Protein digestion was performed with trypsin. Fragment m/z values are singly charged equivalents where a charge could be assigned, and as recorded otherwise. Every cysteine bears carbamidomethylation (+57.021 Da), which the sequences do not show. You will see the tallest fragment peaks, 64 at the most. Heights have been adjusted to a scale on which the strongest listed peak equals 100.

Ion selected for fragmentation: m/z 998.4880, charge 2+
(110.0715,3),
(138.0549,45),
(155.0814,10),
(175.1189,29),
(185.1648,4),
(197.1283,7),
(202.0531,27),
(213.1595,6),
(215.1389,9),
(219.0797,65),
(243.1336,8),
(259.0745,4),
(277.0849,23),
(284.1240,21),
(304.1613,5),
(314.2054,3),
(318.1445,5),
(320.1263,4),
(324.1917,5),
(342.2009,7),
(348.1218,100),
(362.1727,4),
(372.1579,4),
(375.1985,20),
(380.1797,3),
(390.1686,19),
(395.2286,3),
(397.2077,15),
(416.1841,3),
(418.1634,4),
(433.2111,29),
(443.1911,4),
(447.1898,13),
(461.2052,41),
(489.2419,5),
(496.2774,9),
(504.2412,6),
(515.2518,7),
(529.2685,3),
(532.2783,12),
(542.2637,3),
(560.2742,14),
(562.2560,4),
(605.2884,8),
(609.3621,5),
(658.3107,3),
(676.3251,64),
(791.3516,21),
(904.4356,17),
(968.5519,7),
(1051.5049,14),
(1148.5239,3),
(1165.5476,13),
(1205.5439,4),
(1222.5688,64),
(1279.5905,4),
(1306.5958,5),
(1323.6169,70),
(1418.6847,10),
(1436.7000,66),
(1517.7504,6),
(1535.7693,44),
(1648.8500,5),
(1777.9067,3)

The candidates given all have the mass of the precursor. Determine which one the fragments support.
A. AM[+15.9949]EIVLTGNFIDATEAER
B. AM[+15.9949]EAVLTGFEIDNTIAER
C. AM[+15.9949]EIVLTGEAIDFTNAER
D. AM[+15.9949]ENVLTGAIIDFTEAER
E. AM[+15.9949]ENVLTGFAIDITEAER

A.

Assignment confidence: 0.99
Peak labels:
175.1189  y(1)
304.1613  y(2)
375.1985  y(3)
504.2412  y(4)
605.2884  y(5)
676.3251  y(6)
791.3516  y(7)
904.4356  y(8)
1051.5049  y(9)
1165.5476  y(10)
1222.5688  y(11)
1323.6169  y(12)
1436.7000  y(13)
1535.7693  y(14)
1648.8500  y(15)
1777.9067  y(16)
219.0797  b(2)
348.1218  b(3)
461.2052  b(4)
560.2742  b(5)
658.3107  y(6)-H2O
1148.5239  y(10)-NH3
1205.5439  y(11)-NH3
1306.5958  y(12)-NH3
1418.6847  y(13)-H2O
1517.7504  y(14)-H2O
155.0814  b(2)-CH4SO
284.1240  b(3)-CH4SO
397.2077  b(4)-CH4SO
443.1911  b(4)-H2O
496.2774  b(5)-CH4SO
542.2637  b(5)-H2O
609.3621  b(6)-CH4SO
320.1263  a(3)
433.2111  a(4)
532.2783  a(5)
185.1648  IV-CO internal
197.1283  LT-H2O internal
213.1595  IV internal
215.1389  LT internal
243.1336  EI internal
259.0745  M[+15.9949]E-H2O internal
277.0849  M[+15.9949]E internal
314.2054  VLT internal
324.1917  EIV-H2O internal
342.2009  EIV internal
372.1579  M[+15.9949]EI-H2O internal
390.1686  M[+15.9949]EI internal